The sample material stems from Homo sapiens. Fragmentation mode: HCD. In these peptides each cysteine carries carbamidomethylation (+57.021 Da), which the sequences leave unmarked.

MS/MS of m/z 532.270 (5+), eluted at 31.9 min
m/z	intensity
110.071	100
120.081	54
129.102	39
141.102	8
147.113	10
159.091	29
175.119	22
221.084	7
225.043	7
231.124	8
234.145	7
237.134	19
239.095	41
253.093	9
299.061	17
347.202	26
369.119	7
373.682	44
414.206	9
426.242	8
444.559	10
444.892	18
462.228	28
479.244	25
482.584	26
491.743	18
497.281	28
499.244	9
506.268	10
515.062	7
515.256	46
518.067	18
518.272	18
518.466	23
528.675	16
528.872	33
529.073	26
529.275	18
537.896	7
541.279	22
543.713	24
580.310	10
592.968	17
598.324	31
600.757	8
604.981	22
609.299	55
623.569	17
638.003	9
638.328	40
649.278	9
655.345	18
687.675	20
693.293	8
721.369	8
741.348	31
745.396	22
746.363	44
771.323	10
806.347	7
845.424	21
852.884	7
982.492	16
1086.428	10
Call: RAPTATFHDSKHNIVHVHFDATR
Assignment confidence: 90%
Calculated monoisotopic mass: 2656.3371 Da
Matched intensity: 58%
Protein: WD repeat and FYVE domain-containing protein 2 (WDFY2, Q96P53)
Organism: Homo sapiens
Residues whose order the peaks leave open: R1-T4, H8-D9, S10-K11, H12-I14, A21-T22
Annotation:
110.07 imm. H
120.08 imm. F
175.12 y1
237.13 internal VH
253.09 internal HD
347.20 y3
373.68 y6(2+)
414.21 y7-18(2+)
426.24 b4
462.23 y4
482.58 y12(3+)
491.74 y8(2+)
497.28 b5
499.24 b9(2+)
528.68 precursor-18(5+)
528.87 precursor-17(5+)
529.07 precursor-17(5+) M+1
529.28 precursor-17(5+) M+2
541.28 y9(2+)
580.31 b6-18
598.32 b6
604.98 b16(3+)
609.30 y5
638.00 b17(3+)
638.33 y16(3+)
745.40 b7
746.36 y6
845.42 y7
982.49 y8